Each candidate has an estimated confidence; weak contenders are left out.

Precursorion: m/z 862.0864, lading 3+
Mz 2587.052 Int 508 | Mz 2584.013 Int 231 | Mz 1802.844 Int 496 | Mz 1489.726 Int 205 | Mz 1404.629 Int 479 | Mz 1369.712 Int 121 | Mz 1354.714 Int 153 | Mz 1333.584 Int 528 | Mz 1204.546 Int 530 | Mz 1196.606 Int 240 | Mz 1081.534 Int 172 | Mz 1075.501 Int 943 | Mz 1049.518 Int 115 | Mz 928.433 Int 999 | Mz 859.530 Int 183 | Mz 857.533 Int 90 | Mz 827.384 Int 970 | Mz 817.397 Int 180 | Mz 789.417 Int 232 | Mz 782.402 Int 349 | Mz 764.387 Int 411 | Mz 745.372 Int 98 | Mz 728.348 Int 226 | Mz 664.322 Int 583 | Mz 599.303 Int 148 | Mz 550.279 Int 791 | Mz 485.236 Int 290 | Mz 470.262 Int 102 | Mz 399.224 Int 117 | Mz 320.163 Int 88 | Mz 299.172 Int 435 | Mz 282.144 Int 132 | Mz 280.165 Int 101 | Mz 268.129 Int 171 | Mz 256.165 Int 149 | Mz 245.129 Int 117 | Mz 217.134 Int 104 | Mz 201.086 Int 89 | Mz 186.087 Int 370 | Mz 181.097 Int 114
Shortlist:
- NAIGEPTVPSTLAEEFTYNPFMR (prob. 0.99)
Calculated monoisotopic mass: 2583.2315 Da | Intensity explained: 74% | Bonds covered: 12 of 22 | Protein: Hydroxyacylglutathione hydrolase, mitochondrial (Hagh, O35952) | Taxon: Rattus norvegicus | Stretches of unproven order: N1-A2, G4-E5, P6-V8, P9-L12, P20-R23
Annotation:
186.087: b_2
201.086: internal-AE
217.134: internal-PF-CO
245.129: internal-PF
282.144: b_3-NH3
299.172: b_3
399.224: internal-PSTL
470.262: internal-PSTLA
485.236: b_5
550.279: y_4
599.303: internal-PSTLAE
664.322: y_5
764.387: b_8-H2O
782.402: b_8
827.384: y_6
928.433: y_7
1049.518: b_11-H2O
1075.501: y_8
1204.546: y_9
1333.584: y_10
1404.629: y_11
1802.844: y_15

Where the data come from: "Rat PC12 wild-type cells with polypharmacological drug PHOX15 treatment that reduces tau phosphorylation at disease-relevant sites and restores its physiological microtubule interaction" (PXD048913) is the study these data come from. In terms of species, the sample is from Rattus norvegicus. Cleaved with trypsin. What were the spectra measured on? Q Exactive.